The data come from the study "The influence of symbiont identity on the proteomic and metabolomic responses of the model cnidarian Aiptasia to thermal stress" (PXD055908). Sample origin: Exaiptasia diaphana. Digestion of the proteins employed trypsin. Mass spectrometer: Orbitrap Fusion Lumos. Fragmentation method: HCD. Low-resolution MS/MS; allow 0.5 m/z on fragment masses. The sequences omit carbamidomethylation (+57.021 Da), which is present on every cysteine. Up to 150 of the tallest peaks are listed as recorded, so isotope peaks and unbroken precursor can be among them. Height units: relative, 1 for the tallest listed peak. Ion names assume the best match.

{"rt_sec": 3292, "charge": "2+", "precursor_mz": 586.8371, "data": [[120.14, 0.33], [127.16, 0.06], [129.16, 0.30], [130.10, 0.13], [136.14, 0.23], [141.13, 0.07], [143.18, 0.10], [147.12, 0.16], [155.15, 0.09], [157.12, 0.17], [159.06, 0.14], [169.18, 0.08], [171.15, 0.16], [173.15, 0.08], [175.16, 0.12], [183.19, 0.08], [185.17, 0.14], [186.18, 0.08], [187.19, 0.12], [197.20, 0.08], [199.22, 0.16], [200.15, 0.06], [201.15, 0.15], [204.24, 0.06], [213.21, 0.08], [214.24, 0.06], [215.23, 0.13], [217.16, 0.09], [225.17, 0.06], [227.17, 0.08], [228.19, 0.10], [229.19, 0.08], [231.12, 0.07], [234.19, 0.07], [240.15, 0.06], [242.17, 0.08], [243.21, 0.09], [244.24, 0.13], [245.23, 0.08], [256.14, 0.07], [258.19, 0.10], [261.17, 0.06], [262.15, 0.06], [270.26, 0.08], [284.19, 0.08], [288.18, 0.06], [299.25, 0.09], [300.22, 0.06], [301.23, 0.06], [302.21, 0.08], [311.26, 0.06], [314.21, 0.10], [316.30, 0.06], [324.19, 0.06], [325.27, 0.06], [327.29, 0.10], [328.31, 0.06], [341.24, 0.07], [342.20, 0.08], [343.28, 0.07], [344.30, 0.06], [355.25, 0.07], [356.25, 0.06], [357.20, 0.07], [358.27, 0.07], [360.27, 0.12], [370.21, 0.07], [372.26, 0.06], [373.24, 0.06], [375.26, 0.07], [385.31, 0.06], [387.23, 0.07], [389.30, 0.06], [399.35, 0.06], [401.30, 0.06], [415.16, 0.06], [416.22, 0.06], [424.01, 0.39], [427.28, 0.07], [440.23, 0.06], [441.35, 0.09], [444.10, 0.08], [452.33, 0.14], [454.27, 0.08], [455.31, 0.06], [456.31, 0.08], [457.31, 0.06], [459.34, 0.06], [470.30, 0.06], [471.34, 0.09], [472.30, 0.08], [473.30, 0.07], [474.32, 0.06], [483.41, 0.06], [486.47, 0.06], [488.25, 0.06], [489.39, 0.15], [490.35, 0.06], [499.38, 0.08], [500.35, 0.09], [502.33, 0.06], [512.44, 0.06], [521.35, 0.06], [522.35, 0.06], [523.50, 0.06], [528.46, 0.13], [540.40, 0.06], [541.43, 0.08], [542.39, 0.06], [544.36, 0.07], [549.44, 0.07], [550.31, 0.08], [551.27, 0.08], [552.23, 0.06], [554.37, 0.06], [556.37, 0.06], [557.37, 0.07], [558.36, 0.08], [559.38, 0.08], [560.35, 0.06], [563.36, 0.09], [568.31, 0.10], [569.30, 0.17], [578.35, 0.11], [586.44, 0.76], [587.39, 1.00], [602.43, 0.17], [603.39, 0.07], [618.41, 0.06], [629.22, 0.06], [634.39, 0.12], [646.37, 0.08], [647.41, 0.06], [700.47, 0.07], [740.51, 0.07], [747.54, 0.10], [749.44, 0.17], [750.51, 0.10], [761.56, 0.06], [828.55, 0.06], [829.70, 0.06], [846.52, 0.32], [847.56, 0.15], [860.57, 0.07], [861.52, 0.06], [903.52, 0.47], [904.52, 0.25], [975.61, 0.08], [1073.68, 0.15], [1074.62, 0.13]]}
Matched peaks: y1 at 147.12, y3 at 360.27, y4 at 489.39, y5 at 602.43, y6 at 749.44, y7 at 846.52, y7++ at 424.01, y8 at 903.52, y8++ at 452.33, y10 at 1073.68, b2 at 157.12, b3 at 270.26, b4 at 327.29, y2-H2O at 228.19, y3-H2O at 342.20, a2 at 129.16, a3 at 242.17, a4 at 299.25, imm. F at 120.14, y4 13C at 490.35, y5 13C at 603.39, y6 13C at 750.51, y7 13C at 847.56, y8 13C at 904.52, y10 13C at 1074.62
Leading candidate: VGLGPFLENVK
Estimated probability: 0.99
Molecular formula: C55H89N13O15
Precursor error: -0.4 ppm
Intensity explained: 27%
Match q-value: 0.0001
Source protein: DUF885 domain-containing protein (A0A913Y5F9)
Residues: 84-94
Species: Exaiptasia diaphana
Precursor neutral mass: 1171.660 Da
Stretches of unproven order: N9-V10